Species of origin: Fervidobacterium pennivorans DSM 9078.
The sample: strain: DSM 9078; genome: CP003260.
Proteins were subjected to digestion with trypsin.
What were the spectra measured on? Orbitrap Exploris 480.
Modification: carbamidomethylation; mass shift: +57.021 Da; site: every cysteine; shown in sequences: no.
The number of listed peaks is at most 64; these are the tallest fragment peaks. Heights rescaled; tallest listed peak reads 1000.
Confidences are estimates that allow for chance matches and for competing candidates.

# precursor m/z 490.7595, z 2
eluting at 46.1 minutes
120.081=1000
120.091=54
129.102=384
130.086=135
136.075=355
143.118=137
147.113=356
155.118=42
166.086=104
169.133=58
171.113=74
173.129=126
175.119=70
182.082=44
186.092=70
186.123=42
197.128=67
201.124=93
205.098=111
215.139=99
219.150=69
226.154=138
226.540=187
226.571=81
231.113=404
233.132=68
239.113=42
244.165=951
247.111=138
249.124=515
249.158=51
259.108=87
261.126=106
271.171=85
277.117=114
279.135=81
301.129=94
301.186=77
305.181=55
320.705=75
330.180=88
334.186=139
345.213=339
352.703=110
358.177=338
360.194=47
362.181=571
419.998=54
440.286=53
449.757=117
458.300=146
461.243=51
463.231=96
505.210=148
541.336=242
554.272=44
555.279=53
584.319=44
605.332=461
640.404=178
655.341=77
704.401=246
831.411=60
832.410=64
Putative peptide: EFVM[Oxidation]ITPK (almost certain, 99%)
Modifications: oxidation on M4; Explained intensity: 62%; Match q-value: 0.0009; From protein: Uncharacterized protein (Ferpe_0003, H9U9H3); Location: 260-267
Interpreted peaks:
147.113: y1
244.165: y2
345.213: y3
458.300: y4
605.332: y5
704.401: y6
352.703: y6(2+)
277.117: b2
129.102: y1-H2O
130.086: y1-NH3
226.154: y2-H2O
440.286: y4-H2O
541.336: y5-CH4SO
640.404: y6-CH4SO
320.705: y6-CH4SO(2+)
259.108: b2-H2O
358.177: b3-H2O
505.210: b4-H2O
249.124: a2
197.128: internal-IT-H2O
215.139: internal-IT
233.132: internal-M[Oxidation]I-CO
247.111: internal-VM[Oxidation]
261.126: internal-M[Oxidation]I
360.194: internal-VM[Oxidation]I
461.243: internal-VM[Oxidation]IT
120.081: immonium F